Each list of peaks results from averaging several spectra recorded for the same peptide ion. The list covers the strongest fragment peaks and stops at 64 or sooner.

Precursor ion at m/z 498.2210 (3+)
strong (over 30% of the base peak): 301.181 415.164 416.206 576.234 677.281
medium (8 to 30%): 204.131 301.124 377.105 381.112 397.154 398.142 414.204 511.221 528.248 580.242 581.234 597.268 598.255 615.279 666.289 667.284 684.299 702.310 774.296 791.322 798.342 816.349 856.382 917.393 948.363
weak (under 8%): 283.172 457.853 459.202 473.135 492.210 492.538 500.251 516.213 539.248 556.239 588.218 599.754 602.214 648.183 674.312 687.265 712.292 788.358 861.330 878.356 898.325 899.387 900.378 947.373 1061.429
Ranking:
* NYHLSSNTC[Carbamidomethyl]DPGK 0.99
Modified residues: carbamidomethylation on C9 | Monoisotopic mass: 1491.6412 Da | Share of listed intensity explained: 85%
Interpreted peaks: 204.131 y2 | 283.172 y3-H2O | 301.124 int(YH) | 301.181 y3 | 377.105 int(TC[Carbamidomethyl]D) | 397.154 b3-H2O | 398.142 b3-NH3 | 414.204 int(YHL) | 415.164 b3 | 416.206 y4 | 459.202 b8++ | 492.210 precursor-H2O+++ | 492.538 precursor-NH3+++ | 500.251 a4 | 511.221 b4-NH3 | 528.248 b4 | 576.234 y5 | 588.218 b10-NH3++ | 597.268 b5-H2O | 598.255 b5-NH3 | 599.754 y11-NH3++ | 615.279 b5 | 674.312 a6 | 677.281 y6 | 684.299 b6-H2O | 702.310 b6 | 774.296 y7-NH3 | 788.358 a7 | 791.322 y7 | 798.342 b7-H2O | 816.349 b7 | 861.330 y8-NH3 | 878.356 y8 | 899.387 b8-H2O | 900.378 b8-NH3 | 917.393 b8 | 947.373 y9-H2O | 948.363 y9-NH3 | 1061.429 y10-NH3

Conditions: The sample comes from Zea mays. Fragmentation by CID.